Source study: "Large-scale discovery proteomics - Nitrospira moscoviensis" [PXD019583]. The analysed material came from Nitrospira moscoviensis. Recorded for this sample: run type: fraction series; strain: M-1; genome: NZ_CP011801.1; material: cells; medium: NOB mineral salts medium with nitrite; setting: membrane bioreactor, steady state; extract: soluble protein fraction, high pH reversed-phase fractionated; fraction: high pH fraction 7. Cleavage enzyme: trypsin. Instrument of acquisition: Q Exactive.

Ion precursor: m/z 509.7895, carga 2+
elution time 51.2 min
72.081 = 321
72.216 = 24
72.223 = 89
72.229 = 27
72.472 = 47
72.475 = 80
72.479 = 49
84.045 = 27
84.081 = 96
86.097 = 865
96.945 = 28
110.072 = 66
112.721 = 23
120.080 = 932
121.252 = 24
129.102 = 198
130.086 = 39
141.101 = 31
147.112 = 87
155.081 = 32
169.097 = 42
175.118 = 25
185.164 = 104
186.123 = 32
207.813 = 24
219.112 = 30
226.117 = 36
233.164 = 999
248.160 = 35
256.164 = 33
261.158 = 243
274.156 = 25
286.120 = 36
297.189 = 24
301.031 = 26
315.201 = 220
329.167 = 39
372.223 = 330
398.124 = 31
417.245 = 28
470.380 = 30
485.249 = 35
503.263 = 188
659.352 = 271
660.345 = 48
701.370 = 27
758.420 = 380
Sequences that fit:
- FIVGVMGPAK (confidence 0.99)
Mods: none; Theoretical neutral mass: 1017.5681 Da; Mass error: -3.6 ppm; Observed mass: 1017.564 Da; Order not shown by the fragments: F1-I2, P8-A9
Explained peaks: {"V immonium": 72.08, "K-NH3 immonium": 84.08, "L/I immonium": 86.10, "F immonium": 120.08, "y1-H2O": 129.10, "y1-NH3": 130.09, "internal-PA-CO": 141.10, "y1": 147.11, "internal-GP": 155.08, "internal-PA": 169.10, "internal-GPA": 226.12, "a2": 233.16, "internal-VGV": 256.16, "b2": 261.16, "internal-MGP": 286.12, "y3-H2O": 297.19, "y3": 315.20, "y4": 372.22, "b4": 417.25, "y5": 503.26, "y7": 659.35, "y8": 758.42}